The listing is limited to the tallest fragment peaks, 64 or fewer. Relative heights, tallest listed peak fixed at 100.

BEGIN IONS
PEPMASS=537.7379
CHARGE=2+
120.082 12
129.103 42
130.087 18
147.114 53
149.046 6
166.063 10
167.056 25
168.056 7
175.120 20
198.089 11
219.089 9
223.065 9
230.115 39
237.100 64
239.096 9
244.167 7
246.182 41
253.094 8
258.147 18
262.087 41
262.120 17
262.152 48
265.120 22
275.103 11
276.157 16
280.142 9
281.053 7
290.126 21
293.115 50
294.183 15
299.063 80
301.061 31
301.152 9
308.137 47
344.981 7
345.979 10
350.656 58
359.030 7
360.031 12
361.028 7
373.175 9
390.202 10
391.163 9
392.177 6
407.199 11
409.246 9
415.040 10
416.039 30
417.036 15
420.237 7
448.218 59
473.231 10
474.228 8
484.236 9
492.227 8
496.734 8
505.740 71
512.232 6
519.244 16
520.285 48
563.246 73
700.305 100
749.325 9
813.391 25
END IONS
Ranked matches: {"GGM[Oxidation]IHDGESR": "99%"}
PTMs: oxidation on M3; Elemental formula: C41H67N15O17S; Precursor mass error: +4.9 ppm; Cleavages seen: 6 of 9; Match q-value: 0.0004; Order taken from the database: G1-M3, G7-E8
Ion assignments: 175.120 y1, 262.152 y2, 448.218 y4, 563.246 y5, 700.305 y6, 350.656 y6++, 813.391 y7, 407.199 y7++, 262.087 b3, 512.232 b5, 198.089 b3-CH4SO, 749.325 b8-CH4SO, 484.236 a5, 505.740 precursor-CH4SO++

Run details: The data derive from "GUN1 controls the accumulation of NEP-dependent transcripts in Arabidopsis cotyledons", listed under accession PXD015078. Source organism: Arabidopsis thaliana. Recorded for this sample: strain: Col-0; genotype: wild type; material: seedlings (cotyledons); treatment: lincomycin; time: 6 days after sowing; extract: soluble protein fraction. Digested with trypsin. Measured on Q Exactive.